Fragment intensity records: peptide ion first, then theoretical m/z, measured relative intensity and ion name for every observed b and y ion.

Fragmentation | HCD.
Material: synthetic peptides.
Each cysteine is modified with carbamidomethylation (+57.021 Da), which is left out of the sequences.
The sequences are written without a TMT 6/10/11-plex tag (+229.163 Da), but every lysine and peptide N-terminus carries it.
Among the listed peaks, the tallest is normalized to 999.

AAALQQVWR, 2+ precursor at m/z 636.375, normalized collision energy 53
175.119	360	y1
301.207	380	b1
361.198	70	y2
372.244	589	b2
443.282	999	b3
460.267	20	y3
556.366	310	b4
684.424	100	b5
812.483	10	b6

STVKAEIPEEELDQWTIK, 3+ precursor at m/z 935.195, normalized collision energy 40
317.202	60	b1
376.276	539	y1
418.250	90	b2
437.792	110	b4++
473.310	140	b5++
489.360	230	y2
517.318	90	b3
537.832	999	b6++
590.407	370	y3
594.374	310	b7++
642.900	20	b8++
707.421	120	b9++
771.943	120	b10++
776.487	190	y4
836.464	140	b11++
874.576	110	b4
893.006	20	b12++
904.545	110	y5
945.613	90	b5
950.519	130	b13++
1014.549	30	b14++
1019.572	100	y6
1074.656	350	b6
1132.656	30	y7
1187.740	150	b7
1261.699	20	y8
1390.742	10	y9
1616.837	30	y11

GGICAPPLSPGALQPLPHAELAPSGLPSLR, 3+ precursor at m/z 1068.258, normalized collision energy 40
175.119	90	y1
287.192	30	b1
288.203	10	y2
344.213	80	b2
457.297	160	b3
472.288	120	y4
585.372	20	y5
617.328	519	b4
642.393	40	y6
674.373	20	y13++
688.365	999	b5
722.899	10	y14++
729.425	20	y7
785.418	120	b6
826.478	330	y8
882.471	10	b7
897.515	190	y9
995.555	210	b8
1010.599	170	y10
1082.587	250	b9
1139.642	150	y11
1210.679	240	y12
1236.661	30	b11
1307.698	50	b12
1347.738	80	y13
1420.782	20	b13
1444.791	320	y14
1548.841	30	b14
1557.875	30	y15
1654.927	180	y16

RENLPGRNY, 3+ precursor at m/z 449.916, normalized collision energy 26
182.081	80	y1
258.161	100	b2++
296.124	30	y2
303.653	130	y5++
315.182	190	b3++
371.724	190	b4++
448.761	170	b6++
509.247	130	y4
526.812	50	b7++
606.299	999	y5
719.383	80	y6
833.426	90	y7

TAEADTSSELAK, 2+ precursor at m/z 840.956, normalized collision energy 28
331.218	400	b1
376.276	609	y1
402.255	270	b2
447.313	420	y2
531.298	490	b3
560.397	330	y3
602.335	230	b4
689.440	80	y4
717.362	999	b5
776.472	130	y5
863.504	200	y6
905.441	110	b7
964.551	689	y7
992.473	50	b8
1079.578	160	y8
1121.516	180	b9
1150.615	210	y9
1234.600	130	b10
1279.658	100	y10
1305.637	160	b11
1350.695	150	y11

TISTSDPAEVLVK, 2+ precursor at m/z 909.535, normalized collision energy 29
331.218	130	b1
376.276	310	y1
444.302	160	b2
475.344	130	y2
531.334	80	b3
588.428	140	y3
632.382	70	b4
687.497	110	y4
719.414	70	b5
816.539	30	y5
834.441	999	b6
984.629	869	y7
1002.531	40	b8
1099.656	70	y8
1131.573	100	b9
1186.688	70	y9
1230.641	110	b10
1287.736	60	y10
1343.726	80	b11
1374.768	120	y11
1442.794	140	b12
1487.852	80	y12

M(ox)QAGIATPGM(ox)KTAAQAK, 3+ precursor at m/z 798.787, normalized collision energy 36
376.276	571	y1
377.206	285	b1
447.313	428	y2
505.264	143	b2
575.371	285	y3
576.301	143	b3
588.379	285	y7++
633.323	143	b4
646.409	428	y4
717.446	714	y5
738.934	999	y10++
746.407	285	b5
817.444	285	b6
818.493	428	y6
824.976	285	y12++
910.029	285	y14++
918.492	428	b7
945.548	143	y15++
1009.577	285	y16++